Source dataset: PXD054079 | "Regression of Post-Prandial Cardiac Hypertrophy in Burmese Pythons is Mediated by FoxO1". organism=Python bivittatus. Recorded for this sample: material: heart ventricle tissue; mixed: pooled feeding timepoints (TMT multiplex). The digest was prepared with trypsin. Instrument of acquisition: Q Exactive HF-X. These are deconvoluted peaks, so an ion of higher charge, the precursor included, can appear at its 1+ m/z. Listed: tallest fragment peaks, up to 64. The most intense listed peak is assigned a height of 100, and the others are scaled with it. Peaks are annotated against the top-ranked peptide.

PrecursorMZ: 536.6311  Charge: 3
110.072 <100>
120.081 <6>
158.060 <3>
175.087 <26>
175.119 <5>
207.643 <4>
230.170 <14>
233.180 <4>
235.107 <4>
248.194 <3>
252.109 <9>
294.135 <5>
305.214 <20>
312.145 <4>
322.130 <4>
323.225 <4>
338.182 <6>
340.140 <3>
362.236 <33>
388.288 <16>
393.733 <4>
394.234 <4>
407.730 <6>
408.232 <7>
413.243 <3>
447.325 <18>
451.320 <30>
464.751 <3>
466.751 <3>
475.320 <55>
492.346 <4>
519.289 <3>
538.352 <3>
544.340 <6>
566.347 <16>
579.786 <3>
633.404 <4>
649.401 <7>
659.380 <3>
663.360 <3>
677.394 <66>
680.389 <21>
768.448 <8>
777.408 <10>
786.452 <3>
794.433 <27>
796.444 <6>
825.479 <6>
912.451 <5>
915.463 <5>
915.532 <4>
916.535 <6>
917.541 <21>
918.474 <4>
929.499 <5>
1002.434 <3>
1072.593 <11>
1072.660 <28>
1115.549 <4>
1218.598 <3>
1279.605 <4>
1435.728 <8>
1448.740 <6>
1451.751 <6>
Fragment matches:
  110.072 immonium H
  252.109 int(HN)
  305.214 whole tag
  312.145 int(W(+15.99)H-28)
  340.140 int(W(+15.99)H)
  362.236 b1
  407.730 b4^2
  447.325 a2
  451.320 y1
  464.751 b5^2
  475.320 b2
  566.347 y2
  649.401 a3
  659.380 b3-18
  663.360 y3-17
  677.394 b3
  680.389 y3
  777.408 y4-17
  794.433 y4
  796.444 b4-18
  1115.549 y6-18
ID: (+304.21)-GIW(+15.99)HNNDK(+304.21)
Match confidence: 90%
Monoisotopic mass: 1606.8713 Da
Error: +0.1 ppm
Backbone bonds with an ion: 7 of 7
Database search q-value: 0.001
Taxon: Python bivittatus
Residues the ladder does not order: none